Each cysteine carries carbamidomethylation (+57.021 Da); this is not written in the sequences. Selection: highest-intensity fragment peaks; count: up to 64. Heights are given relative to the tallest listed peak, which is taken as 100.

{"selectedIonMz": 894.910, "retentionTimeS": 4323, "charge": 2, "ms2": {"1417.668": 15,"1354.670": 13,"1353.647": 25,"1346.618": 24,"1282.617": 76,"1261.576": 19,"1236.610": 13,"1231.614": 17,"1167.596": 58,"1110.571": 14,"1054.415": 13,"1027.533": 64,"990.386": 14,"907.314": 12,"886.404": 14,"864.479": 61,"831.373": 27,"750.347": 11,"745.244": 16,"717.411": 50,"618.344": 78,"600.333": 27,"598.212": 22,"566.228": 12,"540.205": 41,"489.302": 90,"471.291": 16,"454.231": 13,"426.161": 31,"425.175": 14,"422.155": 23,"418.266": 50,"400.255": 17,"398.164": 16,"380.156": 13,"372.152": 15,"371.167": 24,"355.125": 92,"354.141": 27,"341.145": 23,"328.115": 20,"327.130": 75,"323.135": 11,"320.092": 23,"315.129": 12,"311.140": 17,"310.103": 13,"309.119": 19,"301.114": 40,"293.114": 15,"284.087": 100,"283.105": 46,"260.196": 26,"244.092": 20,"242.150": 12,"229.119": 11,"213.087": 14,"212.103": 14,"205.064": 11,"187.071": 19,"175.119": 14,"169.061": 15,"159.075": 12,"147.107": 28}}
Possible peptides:
* QGDAADGM(+15.99)YFVEAGTIK [99%]
Elemental formula: C77H117N19O28S
Calculated mass: 1787.8036 Da
From protein: cAMP-dependent protein kinase type II regulatory subunit (g.43130, A0A1B6ENV6)
Position in protein: 278-294
Measured neutral mass: 1787.805 Da
Order taken from the database: Q1-D3, G7-M8, G14-T15, I16-K17
What each peak is: {"internal GT": 159.075, "b2-NH3": 169.061, "internal DA": 187.071, "internal GM(+15.99)": 205.064, "internal VE": 229.119, "internal GDA": 244.092, "y2": 260.196, "b3-H2O": 283.105, "b3-NH3": 284.087, "b3": 301.114, "internal YF": 311.140, "internal GDAA": 315.129, "internal DGM(+15.99)": 320.092, "b4-H2O": 354.141, "b4-NH3": 355.125, "b4": 372.152, "y4-H2O": 400.255, "y4": 418.266, "b5-H2O": 425.175, "b5-NH3": 426.161, "y5-H2O": 471.291, "y5": 489.302, "b6-H2O": 540.205, "b7-NH3": 598.212, "y6-H2O": 600.333, "y6": 618.344, "y7": 717.411, "b8-NH3": 745.244, "y8": 864.479, "prec-NH3^2": 886.404, "b9-H2O": 907.314, "y9": 1027.533, "y11-CH4SO": 1167.596, "y11": 1231.614, "y12": 1346.618, "y13": 1417.668}

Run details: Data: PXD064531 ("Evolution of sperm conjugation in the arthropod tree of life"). Experimental condition: organism: Cuerna striata; material: spermatostyles (pooled from several males); extract: SDS-PAGE gel slice, in-gel tryptic digest; fraction: gel slice 4. Enzyme used for proteolysis: trypsin. Mass spectrometer used: Orbitrap Fusion Lumos.